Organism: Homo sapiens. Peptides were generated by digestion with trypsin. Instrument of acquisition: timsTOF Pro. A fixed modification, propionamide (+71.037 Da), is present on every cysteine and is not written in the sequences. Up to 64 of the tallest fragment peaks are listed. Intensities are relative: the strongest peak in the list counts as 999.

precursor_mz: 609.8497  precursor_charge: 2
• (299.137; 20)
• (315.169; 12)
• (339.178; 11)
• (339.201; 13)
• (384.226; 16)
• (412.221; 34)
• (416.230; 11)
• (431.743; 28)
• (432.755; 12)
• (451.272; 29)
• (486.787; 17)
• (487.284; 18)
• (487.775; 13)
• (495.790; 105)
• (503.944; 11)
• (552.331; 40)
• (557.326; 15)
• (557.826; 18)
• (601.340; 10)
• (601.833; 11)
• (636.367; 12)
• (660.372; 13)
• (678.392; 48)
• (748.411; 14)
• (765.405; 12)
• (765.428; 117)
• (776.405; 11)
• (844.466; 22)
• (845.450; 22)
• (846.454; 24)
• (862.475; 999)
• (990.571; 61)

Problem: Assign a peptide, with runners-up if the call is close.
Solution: DLKPSNILYR (prob. 99%)

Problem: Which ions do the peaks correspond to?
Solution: 862.475 y7 | 765.428 y6 | 495.790 y8²⁺ | 990.571 y8 | 678.392 y5 | 552.331 y9²⁺ | 412.221 int. PSNI | 451.272 y3 | 431.743 y7²⁺ | 846.454 y7-NH3 isotope | 845.450 y7-NH3 | 844.466 y7-H2O | 299.137 int. PSN | 487.284 y8-H2O²⁺ isotope | 486.787 y8-H2O²⁺ | 339.201 b3-H2O

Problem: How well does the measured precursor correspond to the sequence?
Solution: By calculation the m/z is 609.8457, which means an error of +6.6 ppm.

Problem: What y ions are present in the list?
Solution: y3, y5, y6, y7, y8 and y9.

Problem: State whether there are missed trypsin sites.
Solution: No site was missed.